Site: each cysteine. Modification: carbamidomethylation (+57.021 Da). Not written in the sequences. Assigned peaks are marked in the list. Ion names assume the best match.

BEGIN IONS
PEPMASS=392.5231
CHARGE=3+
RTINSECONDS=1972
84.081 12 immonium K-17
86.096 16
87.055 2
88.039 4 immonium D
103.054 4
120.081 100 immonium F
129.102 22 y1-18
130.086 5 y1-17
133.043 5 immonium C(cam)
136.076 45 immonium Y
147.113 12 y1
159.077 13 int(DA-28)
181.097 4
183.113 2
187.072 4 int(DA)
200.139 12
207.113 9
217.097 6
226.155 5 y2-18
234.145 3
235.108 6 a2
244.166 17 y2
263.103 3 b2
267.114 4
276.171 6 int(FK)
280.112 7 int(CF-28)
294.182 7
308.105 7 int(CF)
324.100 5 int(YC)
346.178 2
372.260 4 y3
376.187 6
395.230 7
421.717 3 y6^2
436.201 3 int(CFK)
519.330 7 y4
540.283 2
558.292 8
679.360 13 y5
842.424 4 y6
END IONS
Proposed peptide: FDAYCFKPK
Confidence: very strong
Formula: C56H78N12O14S
Monoisotopic mass: 1174.5481 Da
Mass error: -0.5 ppm
Intensity explained: 77%
Cleavages seen: 7 of 8
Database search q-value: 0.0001
Protein: Versican core protein (VCAN, P13611)
Protein positions: 341-349
Taxon: Homo sapiens
Residues the ladder does not order: F1-D2

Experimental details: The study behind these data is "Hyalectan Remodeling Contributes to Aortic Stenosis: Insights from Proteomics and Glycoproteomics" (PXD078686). Species sampled: Homo sapiens. Experimental condition: material: aortic valve leaflet; extract: 4 M guanidine hydrochloride extract (core matrisome), deglycosylated. The protease here was trypsin. Spectra were recorded on Q Exactive HF using HCD fragmentation.